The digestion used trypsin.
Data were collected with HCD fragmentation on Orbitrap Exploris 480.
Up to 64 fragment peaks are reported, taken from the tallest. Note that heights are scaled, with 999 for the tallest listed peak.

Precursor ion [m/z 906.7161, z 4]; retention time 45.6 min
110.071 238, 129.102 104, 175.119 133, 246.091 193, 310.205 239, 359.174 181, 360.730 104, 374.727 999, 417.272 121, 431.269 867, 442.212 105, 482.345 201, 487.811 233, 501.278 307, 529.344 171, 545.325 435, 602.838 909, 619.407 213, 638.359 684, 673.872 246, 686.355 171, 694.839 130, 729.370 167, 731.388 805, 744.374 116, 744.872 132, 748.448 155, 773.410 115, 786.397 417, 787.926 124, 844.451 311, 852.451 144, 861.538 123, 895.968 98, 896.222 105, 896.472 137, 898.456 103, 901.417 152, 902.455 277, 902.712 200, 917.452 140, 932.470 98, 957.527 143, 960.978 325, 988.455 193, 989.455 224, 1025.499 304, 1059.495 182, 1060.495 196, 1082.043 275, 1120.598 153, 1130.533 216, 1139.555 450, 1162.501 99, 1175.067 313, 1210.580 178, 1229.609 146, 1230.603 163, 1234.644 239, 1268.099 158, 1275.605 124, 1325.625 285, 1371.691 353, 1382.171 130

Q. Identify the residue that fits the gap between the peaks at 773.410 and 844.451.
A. They sit 71.041 apart, and that matches alanine (A) (residue mass 71.037).

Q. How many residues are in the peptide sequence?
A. The peptide has 31 residues.

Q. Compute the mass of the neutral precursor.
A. M = (m/z − 1.00728) × 4 = 3622.835 Da.

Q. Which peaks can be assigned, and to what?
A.
H immonium: 110.071
y1: 175.119
b5^2: 310.205
b6^2: 374.727
b7^2: 431.269
b4: 482.345
b8^2: 487.811
y4: 529.344
b9^2: 545.325
b10^2: 602.838
b5: 619.407
b11^2: 638.359
b12^2: 673.872
y11^2: 686.355
b13^2: 731.388
b6: 748.448
y6: 773.410
b14^2: 787.926
y7: 844.451
b15^2: 852.451
b7: 861.538
b16^2: 895.968
b16^2 isotope: 896.472
precursor-17^4: 902.455
precursor-17^4 isotope: 902.712
y15^2: 917.452
y8: 957.527
y16^2: 960.978
y17^2: 1025.499
y18^2: 1082.043
y9: 1120.598
y19-18^2: 1130.533
y19^2: 1139.555
y20^2: 1175.067
y21^2: 1210.580
y10: 1234.644
y22^2: 1268.099
y23^2: 1325.625
y11: 1371.691
y24^2: 1382.171

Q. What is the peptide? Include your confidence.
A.
#1 RVILHELLDDAADLESFDTVHNYIAEDQIIR (prob. 99%)
Probable co-eluting peptide: NMITGAAQMDGAILVVAASDGPMPQTR, 3+, precursor 905.78. Ions: b2 246.091, b3 359.174, y4 501.278, y6 729.370, y7 786.397, y8 901.417, y9 988.455, y10 1059.495